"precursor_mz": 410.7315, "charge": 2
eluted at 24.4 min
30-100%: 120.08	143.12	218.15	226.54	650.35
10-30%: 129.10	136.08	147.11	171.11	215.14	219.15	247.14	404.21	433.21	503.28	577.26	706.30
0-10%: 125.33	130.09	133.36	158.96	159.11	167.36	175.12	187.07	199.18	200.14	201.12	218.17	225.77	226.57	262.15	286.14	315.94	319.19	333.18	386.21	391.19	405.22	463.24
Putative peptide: AVFVADAK
Conf.: 99%
PTMs: none | Chemical formula: C38H61N9O11 | Calculated mass: 819.4491 Da | Mass error: -0.7 ppm | Measured neutral mass: 819.448 Da
Ion assignments:
120.08	imm F
129.10	y1-H2O
130.09	y1-NH3
143.12	a2
147.11	y1
171.11	b2
187.07	internal AD
200.14	y2-H2O
201.12	y2-NH3
218.15	y2
219.15	internal VF-CO
247.14	internal VF
333.18	y3
386.21	y4-H2O
404.21	y4
433.21	internal FVAD
503.28	y5
650.35	y6

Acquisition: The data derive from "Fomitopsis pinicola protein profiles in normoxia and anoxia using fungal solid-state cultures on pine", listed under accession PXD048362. The sample is from Fomitopsis pinicola. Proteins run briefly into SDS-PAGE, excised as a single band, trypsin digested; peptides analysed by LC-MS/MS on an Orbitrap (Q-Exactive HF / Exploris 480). Digest: trypsin. The spectra were recorded on Orbitrap Exploris 480.